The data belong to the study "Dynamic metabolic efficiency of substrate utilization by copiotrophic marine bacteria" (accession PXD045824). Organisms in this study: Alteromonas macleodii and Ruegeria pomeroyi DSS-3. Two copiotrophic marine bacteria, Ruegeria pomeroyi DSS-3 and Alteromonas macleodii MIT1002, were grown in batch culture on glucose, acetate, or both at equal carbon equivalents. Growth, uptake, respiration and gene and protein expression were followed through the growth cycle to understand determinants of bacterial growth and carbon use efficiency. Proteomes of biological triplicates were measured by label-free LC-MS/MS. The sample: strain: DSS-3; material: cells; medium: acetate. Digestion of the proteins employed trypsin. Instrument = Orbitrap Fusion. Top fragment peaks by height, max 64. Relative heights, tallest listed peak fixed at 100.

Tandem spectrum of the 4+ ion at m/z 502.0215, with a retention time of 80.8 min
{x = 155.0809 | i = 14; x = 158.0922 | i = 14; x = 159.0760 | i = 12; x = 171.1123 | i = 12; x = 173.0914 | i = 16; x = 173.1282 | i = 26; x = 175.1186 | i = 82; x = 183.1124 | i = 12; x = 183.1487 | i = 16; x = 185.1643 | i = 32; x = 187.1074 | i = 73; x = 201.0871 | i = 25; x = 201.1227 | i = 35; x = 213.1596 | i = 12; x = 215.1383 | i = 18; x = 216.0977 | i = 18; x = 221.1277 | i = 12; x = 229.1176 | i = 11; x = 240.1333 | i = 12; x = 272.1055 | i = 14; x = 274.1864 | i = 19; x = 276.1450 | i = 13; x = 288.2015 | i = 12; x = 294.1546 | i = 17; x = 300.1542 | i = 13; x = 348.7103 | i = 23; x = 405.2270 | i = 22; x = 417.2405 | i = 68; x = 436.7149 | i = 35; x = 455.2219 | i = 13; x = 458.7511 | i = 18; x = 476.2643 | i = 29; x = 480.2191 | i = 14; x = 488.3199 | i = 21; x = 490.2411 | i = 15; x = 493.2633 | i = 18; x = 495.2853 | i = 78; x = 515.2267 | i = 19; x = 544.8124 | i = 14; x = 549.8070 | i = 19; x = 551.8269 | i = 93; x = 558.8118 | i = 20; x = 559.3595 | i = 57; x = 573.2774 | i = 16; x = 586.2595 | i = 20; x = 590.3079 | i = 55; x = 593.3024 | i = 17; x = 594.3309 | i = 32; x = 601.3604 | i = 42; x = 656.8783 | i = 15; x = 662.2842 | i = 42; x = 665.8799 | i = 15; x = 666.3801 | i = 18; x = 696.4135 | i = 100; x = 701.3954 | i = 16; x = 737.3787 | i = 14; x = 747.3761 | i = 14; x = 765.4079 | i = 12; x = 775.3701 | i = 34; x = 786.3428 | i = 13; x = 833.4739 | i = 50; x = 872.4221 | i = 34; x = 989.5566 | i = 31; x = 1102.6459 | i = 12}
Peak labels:
m/z 175.1186: y1+ +R
m/z 288.2015: y2+ +I
m/z 488.3199: y4+ +TV
m/z 559.3595: y5+ +A
m/z 696.4135: y6+ +H
m/z 348.7103: y6++
m/z 833.4739: y7+ +H
m/z 417.2405: y7++
m/z 989.5566: y9+ +GV
m/z 495.2853: y9++
m/z 1102.6459: y10+ +L
m/z 551.8269: y10++
m/z 601.3604: y11++ +V
m/z 665.8799: y12++ +E
m/z 701.3954: y13++ +A
m/z 158.0922: y1-NH3+
m/z 656.8783: y12-H2O++
m/z 272.1055: b3-H2O+
m/z 515.2267: b6-H2O+
m/z 586.2595: b7-H2O+
m/z 786.3428: b9-H2O+
m/z 155.0809: int. AT-H2O
m/z 159.0760: int. GT
m/z 171.1123: int. LG
m/z 173.0914: int. AT
m/z 173.1282: int. TV-CO
m/z 183.1124: int. TV-H2O
m/z 185.1643: int. VL-CO
m/z 187.1074: int. VS
m/z 201.0871: int. AE
m/z 201.1227: int. TV
m/z 213.1596: int. VL
m/z 216.0977: int. SGA
m/z 229.1176: int. EV
m/z 294.1546: int. GVH
m/z 300.1542: int. AEV
m/z 666.3801: y12++ isotope
Potential peptides:
1) MGTVSGAAEVLGVHHATVIR | 99%
Modifications: none | Elemental formula: C86H145N27O26S | Monoisotopic mass: 2004.0575 Da | Protein: Transcriptional regulator, LysR family (SPO3240, Q5LNG5) | Position in protein: 16-35 | Organism: Ruegeria pomeroyi | Measured neutral mass: 2004.057 Da | Order not shown by the fragments: M1-A7, G12-V13, T17-V18